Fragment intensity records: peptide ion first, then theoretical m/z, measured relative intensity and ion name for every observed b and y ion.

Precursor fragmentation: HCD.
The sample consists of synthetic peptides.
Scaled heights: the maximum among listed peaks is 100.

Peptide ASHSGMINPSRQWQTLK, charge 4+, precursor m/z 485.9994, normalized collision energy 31
147.113	15	y1
159.076	1	b2
260.197	7	y2
296.135	4	b3
361.245	7	y3
381.880	15	y9 3+
383.167	3	b4
440.189	12	b5
480.275	2	y7 2+
489.303	2	y4
523.791	9	y8 2+
569.775	2	b11 2+
571.229	53	b6
572.317	100	y9 2+
629.339	34	y10 2+
684.313	13	b7
685.881	4	y11 2+
798.356	3	b8

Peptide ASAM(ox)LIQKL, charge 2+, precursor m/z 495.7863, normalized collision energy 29
260.197	100	y2
377.149	32	b4
388.255	35	y3
490.233	40	b5
501.340	26	y4
603.317	30	b6
614.424	55	y5
761.459	37	y6
832.496	51	y7
919.528	30	y8

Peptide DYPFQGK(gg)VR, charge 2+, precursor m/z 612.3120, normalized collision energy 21
279.098	4	b2
376.150	2	b3
473.267	100	y7 2+
523.219	1	b4
554.799	5	y8 2+
573.347	8	y4
651.277	2	b5
701.405	4	y5
848.474	4	y6
945.526	13	y7
1049.505	1	b8

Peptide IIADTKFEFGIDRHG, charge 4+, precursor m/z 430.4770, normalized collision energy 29
185.103	3	y3 2+
213.098	12	y2
227.175	52	b2
298.213	4	b3
327.670	18	y6 2+
369.199	19	y3
401.204	28	y7 2+
402.540	7	y10 3+
413.239	6	b4
436.223	39	y11 3+
465.725	9	y8 2+
474.565	8	y12 3+
484.226	59	y4
498.244	65	y13 3+
535.939	15	y14 3+
539.259	47	y9 2+
597.310	17	y5
603.307	27	y10 2+
653.831	48	y11 2+
654.332	100	y6
711.344	56	y12 2+
746.863	63	y13 2+
801.400	38	y7
930.443	20	y8
1077.511	30	y9

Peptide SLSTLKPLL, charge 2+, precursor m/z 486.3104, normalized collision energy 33
132.102	20	y1
201.123	81	b2
245.186	7	y2
288.155	10	b3
342.239	69	y3
470.334	52	y4
502.287	3	b5
583.418	23	y5
684.465	16	y6
727.435	4	b7
771.497	100	y7
840.519	4	b8